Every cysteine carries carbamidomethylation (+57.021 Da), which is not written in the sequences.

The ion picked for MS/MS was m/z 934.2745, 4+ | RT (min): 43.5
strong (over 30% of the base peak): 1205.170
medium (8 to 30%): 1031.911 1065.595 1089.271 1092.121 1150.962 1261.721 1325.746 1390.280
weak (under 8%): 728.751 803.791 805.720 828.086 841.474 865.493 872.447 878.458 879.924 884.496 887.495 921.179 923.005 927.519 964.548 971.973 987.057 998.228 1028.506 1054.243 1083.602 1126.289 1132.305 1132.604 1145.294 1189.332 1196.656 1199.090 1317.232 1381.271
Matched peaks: {"y16^2+": 865.49, "y17^2+ +D": 923.01, "y18^2+ +K": 987.06, "y20^2+ +PI": 1092.12, "y22^2+ +PE": 1205.17, "y22^3+": 803.79, "y23^2+ +L": 1261.72, "y23^3+": 841.47, "y26^3+ +LQQ": 964.55, "y27^3+ +T": 998.23, "y28^3+ +T": 1031.91, "y29^3+ +T": 1065.60, "y30^3+ +A": 1089.27, "y32^3+ +GQ": 1150.96, "b13": 1325.75, "y20-NH3^2+": 1083.60, "y22-NH3^2+": 1196.66, "y24-NH3^2+": 1317.23, "y25-NH3^2+": 1381.27}
Putative peptide: GLLGQATTTLQQLPEPIKDTLANGLRIPLGGTYQR
Confidence: 90%
Molecular formula: C165H277N47O51; Calculated mass: 3733.0527 Da; Mass error: +4.3 ppm; Cleavages seen: 12 of 34; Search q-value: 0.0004; Precursor neutral mass: 3733.069 Da; Residues whose order the peaks leave open: G1-L3, G4-Q5, L10-Q12, P14-E15, P16-I17, T20-R35

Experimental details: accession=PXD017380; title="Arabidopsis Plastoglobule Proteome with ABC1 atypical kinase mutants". Species of origin: Arabidopsis thaliana. Cleaved with trypsin. The data come from Q Exactive.